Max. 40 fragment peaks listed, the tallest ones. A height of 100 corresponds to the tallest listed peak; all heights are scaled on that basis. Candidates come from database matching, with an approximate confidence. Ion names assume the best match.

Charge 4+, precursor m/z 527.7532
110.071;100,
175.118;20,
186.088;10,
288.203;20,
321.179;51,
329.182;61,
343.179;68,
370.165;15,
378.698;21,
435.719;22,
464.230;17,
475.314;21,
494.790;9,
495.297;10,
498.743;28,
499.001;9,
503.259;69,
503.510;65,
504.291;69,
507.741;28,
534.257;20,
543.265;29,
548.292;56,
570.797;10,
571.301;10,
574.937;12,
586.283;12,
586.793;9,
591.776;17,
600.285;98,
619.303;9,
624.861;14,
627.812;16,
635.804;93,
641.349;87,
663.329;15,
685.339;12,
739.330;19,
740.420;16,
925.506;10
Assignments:
110.071 → immonium H
175.118 → y1
186.088 → internal AN
288.203 → y2
321.179 → y5-H3PO4++
343.179 → b4++
370.165 → y5++
378.698 → b5++
435.719 → b6++
464.230 → b7++
498.743 → b8-H2O++
503.259 → p-H3PO4++++
503.510 → p-H3PO4++++ iso1
504.291 → y4-H3PO4
507.741 → b8++
534.257 → b9-H2O++
543.265 → b9++
548.292 → b3
570.797 → y11-H3PO4++
571.301 → y11-H3PO4++ iso1
591.776 → b10-NH3++
600.285 → b10++
627.812 → y12-H3PO4++
635.804 → b11++
641.349 → y5-H3PO4
663.329 → y13-H3PO4++
739.330 → y5
740.420 → y6-H3PO4
925.506 → y8-H3PO4
Peptide matches:
1. (itraq8)-EGGHANGSANAVHFS(ph)LR [99%]
Molecular formula: C79[13C]7H135N29[15N]O30P | Calculated mass: 2106.9903 Da | Intensity explained: 86% | Measured neutral mass: 2106.984 Da | Residues whose order the peaks leave open: E1-G3, H13-S15

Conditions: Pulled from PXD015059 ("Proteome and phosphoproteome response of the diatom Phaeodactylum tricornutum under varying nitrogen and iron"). This sample is of Phaeodactylum tricornutum origin. Sample conditions: material: cells; fraction: fraction 2. The mass spectrometer was LTQ Orbitrap Velos.